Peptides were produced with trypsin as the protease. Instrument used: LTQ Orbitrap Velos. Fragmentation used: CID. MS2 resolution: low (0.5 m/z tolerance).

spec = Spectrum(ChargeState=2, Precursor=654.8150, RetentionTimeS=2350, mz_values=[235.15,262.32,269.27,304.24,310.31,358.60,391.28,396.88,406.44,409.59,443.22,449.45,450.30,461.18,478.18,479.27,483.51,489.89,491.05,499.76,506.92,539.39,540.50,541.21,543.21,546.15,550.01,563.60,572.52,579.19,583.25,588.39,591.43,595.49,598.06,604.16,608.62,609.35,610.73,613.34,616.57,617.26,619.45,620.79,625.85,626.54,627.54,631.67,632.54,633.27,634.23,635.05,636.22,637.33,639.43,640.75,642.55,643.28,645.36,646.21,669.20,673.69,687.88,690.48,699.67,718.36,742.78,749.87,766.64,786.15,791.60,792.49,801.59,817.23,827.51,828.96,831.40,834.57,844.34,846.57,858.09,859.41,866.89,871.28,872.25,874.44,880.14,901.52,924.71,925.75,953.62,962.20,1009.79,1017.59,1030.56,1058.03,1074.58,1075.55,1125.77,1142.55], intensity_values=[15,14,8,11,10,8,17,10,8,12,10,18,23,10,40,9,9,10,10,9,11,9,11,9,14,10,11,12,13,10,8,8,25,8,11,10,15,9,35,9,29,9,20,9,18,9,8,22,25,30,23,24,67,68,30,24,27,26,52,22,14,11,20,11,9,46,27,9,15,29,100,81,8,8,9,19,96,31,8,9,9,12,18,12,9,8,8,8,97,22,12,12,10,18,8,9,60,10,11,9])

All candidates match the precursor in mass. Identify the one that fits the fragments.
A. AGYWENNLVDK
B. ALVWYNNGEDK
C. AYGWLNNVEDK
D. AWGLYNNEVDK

AYGWLNNVEDK, candidate C.

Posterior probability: 0.99
Peak identities: 391.28 = y3; 718.36 = y6; 831.40 = y7; 1017.59 = y8; 1074.58 = y9; 619.45 = y10(2+); 235.15 = b2; 478.18 = b4; 645.36 = prec-H2O(2+); 479.27 = b4 isotope; 1075.55 = y9 isotope